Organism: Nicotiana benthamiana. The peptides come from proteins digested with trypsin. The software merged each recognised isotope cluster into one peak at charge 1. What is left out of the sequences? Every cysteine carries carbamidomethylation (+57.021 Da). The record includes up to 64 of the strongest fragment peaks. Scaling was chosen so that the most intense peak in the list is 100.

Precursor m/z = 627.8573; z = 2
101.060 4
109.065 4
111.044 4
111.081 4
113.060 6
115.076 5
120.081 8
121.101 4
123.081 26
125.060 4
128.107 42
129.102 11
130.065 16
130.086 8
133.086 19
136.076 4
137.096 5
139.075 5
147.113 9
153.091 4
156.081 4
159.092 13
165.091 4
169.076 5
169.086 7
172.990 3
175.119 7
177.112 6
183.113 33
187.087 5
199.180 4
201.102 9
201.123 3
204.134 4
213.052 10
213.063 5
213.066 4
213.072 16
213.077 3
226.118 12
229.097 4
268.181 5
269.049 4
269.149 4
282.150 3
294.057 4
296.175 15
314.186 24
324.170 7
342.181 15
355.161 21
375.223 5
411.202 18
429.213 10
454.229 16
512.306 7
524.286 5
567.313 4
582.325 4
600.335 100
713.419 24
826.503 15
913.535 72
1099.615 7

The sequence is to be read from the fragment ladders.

The precursor ion (m/z 627.8573, charge 2+) has a neutral mass of 1253.700 Da.

y series read C-terminus first; origin at water plus a proton (19.018):
y1 147.113: +128.095 = K
y3 375.223: +228.110 = possibly D + L/I, or E + V, or M + P
y5 600.335: +225.112 = possibly P + Q
y6 713.419: +113.084 = L/I
y7 826.503: +113.084 = L/I
y8 913.535: +87.032 = S
y9 1099.615: +186.080 = W
From: last y ion; to: whole peptide (MH+); difference: 155.09 = L/I with the terminal +42.01

b ladder from the N-terminus, baseline proton = 1.007:
b(n) 342.181: +341.174 = residues not identified by this step
b(n) 429.213: +87.032 = S

That gives [Acetyl]-LWSLL[gap 225.112][gap 228.110]K; these steps do not settle the rest. Leu and Ile weigh the same, so both are written L.

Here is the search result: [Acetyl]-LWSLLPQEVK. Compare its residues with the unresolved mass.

- PQ: calculated 225.111, observed 225.112
- EV: calculated 228.111, observed 228.110
Whole peptide: calculated 1253.702 Da, measured 1253.700.

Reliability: 85%
Fragment ions:
* 128.107 = a1
* 129.102 = y1-H2O
* 130.086 = y1-NH3
* 147.113 = y1
* 159.092 = immonium W
* 183.113 = int(SL-H2O)
* 201.123 = int(SL)
* 226.118 = int(PQ)
* 314.186 = a2
* 324.170 = b2-H2O
* 342.181 = b2
* 355.161 = int(PQE)
* 375.223 = y3
* 411.202 = b3-H2O
* 429.213 = b3
* 454.229 = int(PQEV)
* 524.286 = b4-H2O
* 582.325 = y5-H2O
* 600.335 = y5
* 713.419 = y6
* 826.503 = y7
* 913.535 = y8
* 1099.615 = y9